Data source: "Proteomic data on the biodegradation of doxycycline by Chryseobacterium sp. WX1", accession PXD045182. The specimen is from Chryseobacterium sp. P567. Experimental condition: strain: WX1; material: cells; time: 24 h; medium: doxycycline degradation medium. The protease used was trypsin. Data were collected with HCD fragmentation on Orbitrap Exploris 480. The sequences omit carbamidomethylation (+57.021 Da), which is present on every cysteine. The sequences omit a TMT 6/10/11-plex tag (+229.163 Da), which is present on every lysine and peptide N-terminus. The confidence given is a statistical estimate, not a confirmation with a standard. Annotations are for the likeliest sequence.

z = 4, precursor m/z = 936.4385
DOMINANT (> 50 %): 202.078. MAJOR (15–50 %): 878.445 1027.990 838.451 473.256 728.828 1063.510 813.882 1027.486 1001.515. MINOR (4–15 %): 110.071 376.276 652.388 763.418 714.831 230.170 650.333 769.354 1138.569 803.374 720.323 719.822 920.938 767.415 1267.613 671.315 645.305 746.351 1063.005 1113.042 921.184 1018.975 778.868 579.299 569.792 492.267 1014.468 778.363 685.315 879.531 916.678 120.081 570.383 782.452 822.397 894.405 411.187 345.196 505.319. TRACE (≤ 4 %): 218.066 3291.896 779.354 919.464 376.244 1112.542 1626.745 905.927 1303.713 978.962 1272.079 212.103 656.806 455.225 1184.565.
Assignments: 1027.990: y15++ M+1, 838.451: y5, 1063.510: y16++ M+1, 813.882: y11-NH3++, 1027.486: y15++, 1001.515: y6, 110.071: immonium H, 376.276: y1, 652.388: y3, 230.170: cleaved tag, 1138.569: y7, 767.415: y4, 1267.613: y8, 1063.005: y16++, 1113.042: y17++ M+1, 1018.975: y15-NH3++, 569.792: y7++, 120.081: immonium F, 822.397: y11++, 411.187: internal-PSPE, 505.319: y2, 1112.542: y17++, 1626.745: y11-NH3, 978.962: y14++, 1184.565: y19++
Sequence: AGNGDTGPNTGGM[Oxidation]GSVAPSPEFTQEHYADFEK - 90%
Modifications: oxidation on M13
Chemical formula: C155[13C]8H242N40[15N]2O57S
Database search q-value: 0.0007